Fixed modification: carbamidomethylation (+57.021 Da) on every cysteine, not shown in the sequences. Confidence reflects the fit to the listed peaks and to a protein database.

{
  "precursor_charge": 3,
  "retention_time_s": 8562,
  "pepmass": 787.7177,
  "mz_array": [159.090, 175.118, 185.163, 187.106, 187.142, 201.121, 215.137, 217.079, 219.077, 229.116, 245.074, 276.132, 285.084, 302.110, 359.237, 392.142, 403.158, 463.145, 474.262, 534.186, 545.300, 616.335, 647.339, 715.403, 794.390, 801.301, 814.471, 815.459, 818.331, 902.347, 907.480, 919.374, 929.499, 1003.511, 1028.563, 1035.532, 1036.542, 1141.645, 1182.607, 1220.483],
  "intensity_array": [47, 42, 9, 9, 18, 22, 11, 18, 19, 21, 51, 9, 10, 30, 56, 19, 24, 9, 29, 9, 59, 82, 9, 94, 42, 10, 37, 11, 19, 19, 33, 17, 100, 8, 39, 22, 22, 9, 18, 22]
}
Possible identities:
* AM[Oxidation]DEAGNLTWDLVDVVAADAIR (secure, 99%)
Modifications: oxidation on M2; Formula: C101H161N27O36S; Theoretical neutral mass: 2360.1318 Da; Precursor error: -0.2 ppm; Intensity explained: 80%
Annotation: 159.090 = imm(W); 175.118 = y1; 187.142 = internal-LT-CO; 201.121 = internal-DL-CO; 215.137 = internal-LT; 217.079 = internal-DE-CO; 219.077 = b2; 229.116 = internal-DL; 245.074 = internal-DE; 302.110 = internal-WD; 359.237 = y3; 403.158 = internal-TWD; 463.145 = b4; 474.262 = y4; 534.186 = b5; 545.300 = y5; 616.335 = y6; 715.403 = y7; 801.301 = b8-NH3; 814.471 = y8; 818.331 = b8; 902.347 = b9-NH3; 919.374 = b9; 929.499 = y9; 1028.563 = y10; 1141.645 = y11; 1220.483 = b11

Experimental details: The proteins were cleaved with trypsin. Which instrument? Q Exactive.